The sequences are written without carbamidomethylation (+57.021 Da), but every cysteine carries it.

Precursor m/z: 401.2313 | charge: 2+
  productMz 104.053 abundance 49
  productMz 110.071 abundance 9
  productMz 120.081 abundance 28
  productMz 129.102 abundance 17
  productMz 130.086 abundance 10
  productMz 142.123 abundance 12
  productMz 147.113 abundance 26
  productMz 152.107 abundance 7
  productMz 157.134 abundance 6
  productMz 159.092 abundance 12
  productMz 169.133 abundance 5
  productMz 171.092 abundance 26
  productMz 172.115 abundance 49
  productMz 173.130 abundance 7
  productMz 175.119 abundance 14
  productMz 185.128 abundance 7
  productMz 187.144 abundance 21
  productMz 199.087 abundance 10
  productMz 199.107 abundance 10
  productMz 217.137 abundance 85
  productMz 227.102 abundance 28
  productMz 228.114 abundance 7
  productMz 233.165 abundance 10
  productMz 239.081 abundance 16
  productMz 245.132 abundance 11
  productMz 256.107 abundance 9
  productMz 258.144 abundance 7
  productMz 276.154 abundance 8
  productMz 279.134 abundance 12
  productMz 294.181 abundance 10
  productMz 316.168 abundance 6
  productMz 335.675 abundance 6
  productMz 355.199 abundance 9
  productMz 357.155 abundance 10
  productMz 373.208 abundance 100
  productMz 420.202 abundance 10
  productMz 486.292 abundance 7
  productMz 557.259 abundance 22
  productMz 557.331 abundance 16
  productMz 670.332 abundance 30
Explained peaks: 373.208 y3; 217.137 a2; 104.053 imm(M); 227.102 PE internal; 147.113 y1; 129.102 y1-H2O; 557.331 y5; 245.132 b2; 130.086 y1-NH3; 199.107 PE-CO internal; 355.199 y3-H2O; 276.154 y2; 185.128 LA internal; 258.144 y2-H2O; 486.292 y4; 157.134 LA-CO internal; 316.168 b3
Top hit: MLALPEK (secure, 99%)
Modifications: none
Molecular formula: C36H64N8O10S
Monoisotopic mass: 800.4466 Da
Precursor error: +1.8 ppm
From protein: Thyroxine-binding globulin (LOC106580072, A0A1S3NL72)
Location: 294-300
Measured neutral mass: 800.448 Da
Residues whose order the peaks leave open: M1-L2

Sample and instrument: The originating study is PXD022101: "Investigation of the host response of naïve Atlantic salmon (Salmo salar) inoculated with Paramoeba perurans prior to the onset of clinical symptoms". The material is from Salmo salar. Conditions of this sample: material: blood serum. The proteins underwent trypsin digestion. Instrument = Q Exactive; fragmentation = HCD.